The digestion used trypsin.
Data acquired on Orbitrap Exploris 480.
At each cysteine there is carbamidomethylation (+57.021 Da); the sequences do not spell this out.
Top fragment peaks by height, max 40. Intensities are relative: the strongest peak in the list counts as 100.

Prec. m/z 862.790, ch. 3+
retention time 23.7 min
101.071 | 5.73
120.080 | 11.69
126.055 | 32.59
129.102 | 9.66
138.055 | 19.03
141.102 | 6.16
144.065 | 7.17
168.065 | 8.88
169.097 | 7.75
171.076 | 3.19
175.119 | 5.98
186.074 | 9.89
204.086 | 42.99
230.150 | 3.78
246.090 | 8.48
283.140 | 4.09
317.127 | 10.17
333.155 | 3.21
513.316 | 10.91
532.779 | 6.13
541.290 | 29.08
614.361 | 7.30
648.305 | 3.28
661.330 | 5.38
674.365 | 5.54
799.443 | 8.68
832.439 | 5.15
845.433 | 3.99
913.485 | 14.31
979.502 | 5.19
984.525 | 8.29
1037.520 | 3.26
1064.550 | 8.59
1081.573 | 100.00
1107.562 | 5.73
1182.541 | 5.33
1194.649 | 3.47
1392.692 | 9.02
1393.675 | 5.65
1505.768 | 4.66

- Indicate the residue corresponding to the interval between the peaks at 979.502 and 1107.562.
  A residue mass of 128.059, that of glutamine (Q), matches the observed gap of 128.060.

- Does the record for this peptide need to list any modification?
  No, none to report.

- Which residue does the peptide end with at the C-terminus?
  It is arginine (R).

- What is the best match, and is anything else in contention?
  TKTETITGFQVDAIPANGQTPIQR (0.99)

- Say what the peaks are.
  175.12	y1 +R
513.32	y4 +PIQ
614.36	y5 +T
799.44	y7 +GQ
913.49	y8 +N
984.53	y9 +A
1081.57	y10 +P
541.29	y10²⁺
1194.65	y11 +I
230.15	b2 +TK
674.37	b6
832.44	b8 +TG
979.50	b9 +F
1107.56	b10 +Q
661.33	b12²⁺ +VD
1392.69	b13 +A
1505.77	b14 +I
1037.52	b20²⁺
1064.55	y10-NH3
532.78	y10-NH3²⁺
141.10	int PA-CO
169.10	int PA
283.14	int PAN
333.16	int GFQ
101.07	immonium Q
120.08	immonium F

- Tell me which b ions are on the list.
  b2, b6, b8, b9, b10, b12, b13, b14 and b20.